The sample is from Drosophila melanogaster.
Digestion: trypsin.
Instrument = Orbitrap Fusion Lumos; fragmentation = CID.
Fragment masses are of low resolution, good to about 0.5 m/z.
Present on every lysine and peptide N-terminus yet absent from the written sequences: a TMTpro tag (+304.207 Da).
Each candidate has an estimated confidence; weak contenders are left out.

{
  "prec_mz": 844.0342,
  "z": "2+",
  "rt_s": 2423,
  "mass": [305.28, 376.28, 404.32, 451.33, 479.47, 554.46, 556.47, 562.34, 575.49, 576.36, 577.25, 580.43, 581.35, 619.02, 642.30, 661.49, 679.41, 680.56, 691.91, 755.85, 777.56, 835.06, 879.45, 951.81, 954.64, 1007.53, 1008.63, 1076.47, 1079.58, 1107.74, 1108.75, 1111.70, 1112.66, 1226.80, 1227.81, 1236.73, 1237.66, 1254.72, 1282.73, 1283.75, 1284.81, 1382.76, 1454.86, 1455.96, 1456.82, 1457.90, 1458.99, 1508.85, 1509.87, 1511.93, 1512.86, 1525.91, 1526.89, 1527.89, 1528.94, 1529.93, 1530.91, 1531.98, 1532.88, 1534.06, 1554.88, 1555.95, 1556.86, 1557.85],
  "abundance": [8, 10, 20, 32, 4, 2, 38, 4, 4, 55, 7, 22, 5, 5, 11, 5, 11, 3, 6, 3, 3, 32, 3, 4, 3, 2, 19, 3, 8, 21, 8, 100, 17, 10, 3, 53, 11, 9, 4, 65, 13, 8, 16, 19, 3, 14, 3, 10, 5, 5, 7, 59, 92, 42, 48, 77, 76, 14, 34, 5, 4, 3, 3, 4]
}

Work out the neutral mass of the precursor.
Subtract 1.00728 from the m/z and multiply the result by 2: 1686.054 Da.

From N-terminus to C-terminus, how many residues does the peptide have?
A total of 7 residues.

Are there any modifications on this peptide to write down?
None.

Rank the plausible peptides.
VGDKVEK (0.99)

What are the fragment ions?
m/z 1111.70: y4
m/z 1283.75: y6
m/z 576.36: b3
m/z 1236.73: b6
m/z 556.47: y4^2
m/z 451.33: y1
m/z 835.06: parent-H2O^2
m/z 580.43: y2
m/z 1107.74: b5
m/z 404.32: b1
m/z 1008.63: b4
m/z 1112.66: y4 M+1
m/z 1284.81: y6 M+1
m/z 1237.66: b6 M+1
m/z 679.41: y3
m/z 642.30: y6^2
m/z 376.28: a1
m/z 1226.80: y5
m/z 1108.75: b5 M+1
m/z 577.25: b3 M+1
m/z 619.02: b6^2
m/z 581.35: y2 M+1
m/z 661.49: y3-H2O
m/z 562.34: y2-H2O
m/z 680.56: y3 M+1
m/z 1227.81: y5 M+1
m/z 554.46: b5^2